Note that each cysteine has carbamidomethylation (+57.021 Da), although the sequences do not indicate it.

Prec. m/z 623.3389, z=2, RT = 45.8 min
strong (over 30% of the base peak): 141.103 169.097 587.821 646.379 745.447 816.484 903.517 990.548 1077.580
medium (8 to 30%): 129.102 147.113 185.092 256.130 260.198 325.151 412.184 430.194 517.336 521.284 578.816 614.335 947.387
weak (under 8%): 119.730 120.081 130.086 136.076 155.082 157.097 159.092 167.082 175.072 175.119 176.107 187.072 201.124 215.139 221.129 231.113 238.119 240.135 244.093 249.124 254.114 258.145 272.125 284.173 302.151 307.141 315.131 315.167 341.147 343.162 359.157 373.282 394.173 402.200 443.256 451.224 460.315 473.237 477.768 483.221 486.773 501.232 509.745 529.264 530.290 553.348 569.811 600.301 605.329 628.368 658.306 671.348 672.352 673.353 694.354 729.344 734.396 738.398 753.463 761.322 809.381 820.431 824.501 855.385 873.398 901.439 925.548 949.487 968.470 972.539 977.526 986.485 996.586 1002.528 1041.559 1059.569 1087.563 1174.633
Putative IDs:
- APSSSAVEGSLLK [99%]
Modified residues: none
Elemental formula: C53H92N14O20
Theoretical neutral mass: 1244.6612 Da
Intensity explained: 78%
Cleavages seen: 12 of 12
Order not shown by the fragments: none
Explained peaks: 129.10 is y1-H2O | 130.09 is y1-NH3 | 141.10 is a2 | 147.11 is y1 | 157.10 is int(PS-CO) | 167.08 is int(PS-H2O) | 169.10 is b2 | 175.07 is int(SS) | 185.09 is int(PS) | 187.07 is int(EG) | 201.12 is int(SL) | 238.12 is b3-H2O | 240.14 is int(SAV-H2O) | 254.11 is int(PSS-H2O) | 256.13 is b3 | 258.15 is int(SAV) | 260.20 is y2 | 272.13 is int(PSS) | 315.17 is a4 | 325.15 is b4-H2O | 343.16 is b4 | 359.16 is int(PSSS) | 373.28 is y3 | 402.20 is a5 | 412.18 is b5-H2O | 430.19 is b5 | 443.26 is y9-H2O^2 | 460.32 is y4 | 473.24 is a6 | 483.22 is b6-H2O | 486.77 is y10-H2O^2 | 501.23 is b6 | 517.34 is y5 | 529.26 is int(PSSSAV) | 530.29 is y11-H2O^2 | 578.82 is y12-H2O^2 | 587.82 is y12^2 | 600.30 is b7 | 614.34 is precursor-H2O^2 | 628.37 is y6-H2O | 646.38 is y6 | 729.34 is b8 | 745.45 is y7 | 816.48 is y8 | 855.39 is b10-H2O | 873.40 is b10 | 903.52 is y9 | 968.47 is b11-H2O | 972.54 is y10-H2O | 986.49 is b11 | 990.55 is y10 | 1059.57 is y11-H2O | 1077.58 is y11 | 1174.63 is y12

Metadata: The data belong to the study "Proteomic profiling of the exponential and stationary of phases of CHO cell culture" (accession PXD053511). Origin (species): Cricetulus griseus. Sample conditions: strain: CHO-K1GS (non-antibody producing); material: cell pellet; medium: CD FortiCHO with 4 mM L-glutamine; treatment: cycloheximide before harvest; dose: 100 µg/ml for 5 min; time: 96 h (exponential phase). Proteins were cut into peptides with trypsin. Precursors were fragmented using HCD; instrument: Orbitrap Eclipse.